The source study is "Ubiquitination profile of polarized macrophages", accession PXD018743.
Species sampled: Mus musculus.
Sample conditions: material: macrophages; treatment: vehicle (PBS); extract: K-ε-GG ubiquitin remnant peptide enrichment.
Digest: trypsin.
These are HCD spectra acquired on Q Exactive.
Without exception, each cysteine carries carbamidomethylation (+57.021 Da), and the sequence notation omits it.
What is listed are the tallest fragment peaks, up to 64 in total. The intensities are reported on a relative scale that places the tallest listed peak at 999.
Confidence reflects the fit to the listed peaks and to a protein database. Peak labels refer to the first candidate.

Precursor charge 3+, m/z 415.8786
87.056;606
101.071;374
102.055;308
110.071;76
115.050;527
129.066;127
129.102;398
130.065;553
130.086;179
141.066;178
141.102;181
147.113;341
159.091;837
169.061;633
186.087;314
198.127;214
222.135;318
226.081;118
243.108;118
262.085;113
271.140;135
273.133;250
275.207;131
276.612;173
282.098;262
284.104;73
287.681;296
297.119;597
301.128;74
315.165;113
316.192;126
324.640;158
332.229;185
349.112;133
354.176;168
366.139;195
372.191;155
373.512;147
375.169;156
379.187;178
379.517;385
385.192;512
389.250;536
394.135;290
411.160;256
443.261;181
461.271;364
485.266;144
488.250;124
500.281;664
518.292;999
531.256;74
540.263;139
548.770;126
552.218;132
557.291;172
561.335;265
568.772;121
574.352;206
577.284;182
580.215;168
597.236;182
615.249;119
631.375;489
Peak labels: y(1) (147.113), y(2) (389.250), y(3) (518.292), y(4) (631.375), y(4)^2 (316.192), b(5) (615.249), y(1)-18 (129.102), y(1)-17 (130.086), y(3)-18 (500.281), b(2)-18 (169.061), b(3)-18 (297.119), b(4)-18 (411.160), b(5)-18 (597.236), a(1) (102.055), N immonium (87.056), Q immonium (101.071), W immonium (159.091)
Matches:
* EGQNWLEK[+114.0429]K [99%]
Modified residues: a diglycine remnant of ubiquitin on K8
Elemental formula: C54H84N16O18
Calculated monoisotopic mass: 1244.6149 Da
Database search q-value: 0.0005
Observed mass: 1244.614 Da
Order not shown by the fragments: E1-W5